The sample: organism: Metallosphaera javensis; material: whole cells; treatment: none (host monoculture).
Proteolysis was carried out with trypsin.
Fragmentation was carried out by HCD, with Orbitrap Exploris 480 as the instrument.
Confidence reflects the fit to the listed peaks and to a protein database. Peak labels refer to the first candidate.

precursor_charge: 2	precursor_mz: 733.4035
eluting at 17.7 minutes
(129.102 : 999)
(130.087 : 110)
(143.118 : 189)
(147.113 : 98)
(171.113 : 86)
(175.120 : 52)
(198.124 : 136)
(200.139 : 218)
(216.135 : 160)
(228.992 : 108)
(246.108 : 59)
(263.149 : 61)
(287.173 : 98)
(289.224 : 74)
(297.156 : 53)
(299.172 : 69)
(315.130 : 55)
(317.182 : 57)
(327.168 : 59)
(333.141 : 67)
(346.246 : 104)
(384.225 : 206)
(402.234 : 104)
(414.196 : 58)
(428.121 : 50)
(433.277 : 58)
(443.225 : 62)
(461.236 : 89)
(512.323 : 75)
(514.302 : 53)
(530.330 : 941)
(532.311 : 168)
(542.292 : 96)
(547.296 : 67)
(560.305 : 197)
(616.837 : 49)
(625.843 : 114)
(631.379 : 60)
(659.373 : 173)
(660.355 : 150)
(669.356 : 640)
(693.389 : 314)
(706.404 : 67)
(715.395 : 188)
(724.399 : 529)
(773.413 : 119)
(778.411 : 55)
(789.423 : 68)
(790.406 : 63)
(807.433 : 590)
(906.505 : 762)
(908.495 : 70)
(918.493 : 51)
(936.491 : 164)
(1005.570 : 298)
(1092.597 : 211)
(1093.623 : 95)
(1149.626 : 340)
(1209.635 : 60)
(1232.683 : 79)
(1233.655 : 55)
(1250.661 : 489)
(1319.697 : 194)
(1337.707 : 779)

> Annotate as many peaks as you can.
129.102 → y1-H2O
130.087 → y1-NH3
147.113 → y1
198.124 → b2-H2O
200.139 → internal GK[Methyl]
216.135 → b2
246.108 → internal STG
287.173 → internal SGK[Methyl]
289.224 → y2
299.172 → b3-H2O
317.182 → b3
333.141 → internal STGS
346.246 → y3
384.225 → internal PSGK[Methyl]
433.277 → y4
443.225 → b5-H2O
461.236 → b5
512.323 → y5-H2O
530.330 → y5
532.311 → a6
542.292 → b6-H2O
560.305 → b6
616.837 → y12-H2O 2+
625.843 → y12 2+
631.379 → a7
659.373 → b7
660.355 → b13 2+
669.356 → y13 2+
693.389 → y6
724.399 → prec-H2O 2+
773.413 → b8
789.423 → y7-H2O
790.406 → y7-NH3
807.433 → y7
906.505 → y8
1005.570 → y9
1092.597 → y10
1149.626 → y11
1233.655 → y12-NH3
1250.661 → y12
1319.697 → b13
1337.707 → y13

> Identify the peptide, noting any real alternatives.
KSTGSVVNYPSGK[Methyl]K (90%)

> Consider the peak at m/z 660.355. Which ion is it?
The signal at m/z 660.355 corresponds to b13 2+, namely the first 13 residues (KSTGSVVNYPSGK), charge 2+.

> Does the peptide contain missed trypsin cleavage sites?
Yes; the enzyme missed 1, after K1.